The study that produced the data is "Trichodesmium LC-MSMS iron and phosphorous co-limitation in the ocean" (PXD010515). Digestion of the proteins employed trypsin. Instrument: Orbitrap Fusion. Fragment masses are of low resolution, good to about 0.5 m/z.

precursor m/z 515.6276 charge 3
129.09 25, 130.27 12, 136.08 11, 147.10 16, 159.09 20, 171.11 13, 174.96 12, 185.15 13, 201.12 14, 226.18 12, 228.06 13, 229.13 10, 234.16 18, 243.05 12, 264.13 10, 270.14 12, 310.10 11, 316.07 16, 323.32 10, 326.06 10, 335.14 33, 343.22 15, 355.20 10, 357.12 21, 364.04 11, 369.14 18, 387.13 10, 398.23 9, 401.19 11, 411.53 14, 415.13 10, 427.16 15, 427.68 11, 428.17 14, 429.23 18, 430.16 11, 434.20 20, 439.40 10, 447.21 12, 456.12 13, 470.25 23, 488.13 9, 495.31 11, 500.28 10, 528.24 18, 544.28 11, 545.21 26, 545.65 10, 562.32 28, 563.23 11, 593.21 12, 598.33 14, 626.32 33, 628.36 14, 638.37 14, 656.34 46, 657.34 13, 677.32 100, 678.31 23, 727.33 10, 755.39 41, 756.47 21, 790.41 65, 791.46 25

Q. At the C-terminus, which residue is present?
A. Lysine (K).

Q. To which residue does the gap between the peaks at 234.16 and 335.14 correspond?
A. For a gap of 100.98, the match is threonine (T), with residue mass 101.05.

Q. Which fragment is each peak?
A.
677.32 → y6
790.41 → y7
656.34 → b5 or b11(2+)
755.39 → b6
335.14 → y3
562.32 → y5
791.46 → y7 isotope
129.09 → y1-18
678.31 → y6 isotope
470.25 → b4
756.47 → b6 isotope
434.20 → y4
159.09 → imm(W)
234.16 → y2
147.10 → y1
638.37 → b5-18
628.36 → a5
228.06 → b2
171.11 → b3(2+)
544.28 → y5-18
563.23 → y5 isotope

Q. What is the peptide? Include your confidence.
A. KVIEWVIDQVTSK
Assignment confidence: 99%

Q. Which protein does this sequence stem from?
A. Glutathione synthetase (gshB, Q10X16), residues 311 to 323.

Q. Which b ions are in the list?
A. b2, b3, b4 and b6.